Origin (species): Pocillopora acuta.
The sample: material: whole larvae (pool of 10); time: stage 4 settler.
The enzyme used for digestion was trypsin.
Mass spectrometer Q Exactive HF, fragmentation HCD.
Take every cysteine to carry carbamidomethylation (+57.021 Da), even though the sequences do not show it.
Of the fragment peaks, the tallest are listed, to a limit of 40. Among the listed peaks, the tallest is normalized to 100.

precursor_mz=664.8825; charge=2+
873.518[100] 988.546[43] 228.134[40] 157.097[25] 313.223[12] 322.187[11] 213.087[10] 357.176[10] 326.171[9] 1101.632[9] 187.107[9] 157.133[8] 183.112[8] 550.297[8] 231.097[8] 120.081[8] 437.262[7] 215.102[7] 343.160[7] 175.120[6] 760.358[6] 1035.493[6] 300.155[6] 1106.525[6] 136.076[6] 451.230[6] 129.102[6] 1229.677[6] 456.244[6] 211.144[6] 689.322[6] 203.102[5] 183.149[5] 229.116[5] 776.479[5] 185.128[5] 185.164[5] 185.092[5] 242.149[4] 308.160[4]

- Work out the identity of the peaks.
  120.081 = imm(F) | 129.102 = a2 | 157.097 = b2 | 157.133 = int AI-CO | 175.120 = y1 | 183.149 = int PI-CO | 185.092 = int DP-CO | 185.128 = int AI | 211.144 = int PI | 213.087 = int DP | 228.134 = b3 | 242.149 = int GAI | 300.155 = int AID | 322.187 = y2 | 326.171 = int IDP | 357.176 = int GAID | 437.262 = y7^2 | 451.230 = y3 | 456.244 = b5 | 550.297 = y4 | 873.518 = y7 | 988.546 = y8 | 1101.632 = y9 | 1229.677 = y11

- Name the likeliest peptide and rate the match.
  VGAIDPILVEFR - secure
Further peaks fit a co-eluting peptide: ETLVDVTEAFQAHFEEK, 3+, precursor 664.99. Ions: 231.097 = b2 | 689.322 = y5 | 760.358 = y6 | 1035.493 = y8 | 1106.525 = y9